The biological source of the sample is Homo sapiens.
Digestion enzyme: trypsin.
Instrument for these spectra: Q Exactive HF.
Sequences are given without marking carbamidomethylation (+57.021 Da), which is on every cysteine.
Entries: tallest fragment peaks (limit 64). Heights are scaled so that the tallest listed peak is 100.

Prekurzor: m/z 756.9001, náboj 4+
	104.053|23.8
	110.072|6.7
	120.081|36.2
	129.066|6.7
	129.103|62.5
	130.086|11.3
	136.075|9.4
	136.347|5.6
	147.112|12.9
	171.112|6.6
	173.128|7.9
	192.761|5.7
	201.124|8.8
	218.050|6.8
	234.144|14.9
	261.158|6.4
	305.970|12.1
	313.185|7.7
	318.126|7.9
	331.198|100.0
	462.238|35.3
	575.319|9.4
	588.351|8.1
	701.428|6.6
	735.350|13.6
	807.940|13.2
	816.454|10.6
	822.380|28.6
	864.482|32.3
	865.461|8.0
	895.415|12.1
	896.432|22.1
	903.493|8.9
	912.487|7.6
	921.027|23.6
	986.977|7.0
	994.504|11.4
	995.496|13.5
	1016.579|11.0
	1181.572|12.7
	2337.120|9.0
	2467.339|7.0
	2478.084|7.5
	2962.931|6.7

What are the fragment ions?
imm(M) (104.053), imm(F) (120.081), y1-H2O (129.103), y1-NH3 (130.086), y1 (147.112), internal SI-CO (173.128), internal SI (201.124), y2 (234.144), internal IF (261.158), y3-H2O (313.185), y3 (331.198), y4 (462.238), y5 (575.319), b5 (588.351), b6 (701.428), y6 (735.350), b14 2+ (807.940), b7 (816.454), y7 (822.380), b15 2+ (864.482), b8 (903.493), b16 2+ (921.027), b9 (1016.579)

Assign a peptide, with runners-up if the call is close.
KIFAQLDSIIDDRVILSSSTSCLMPSK
Estimated probability: 99%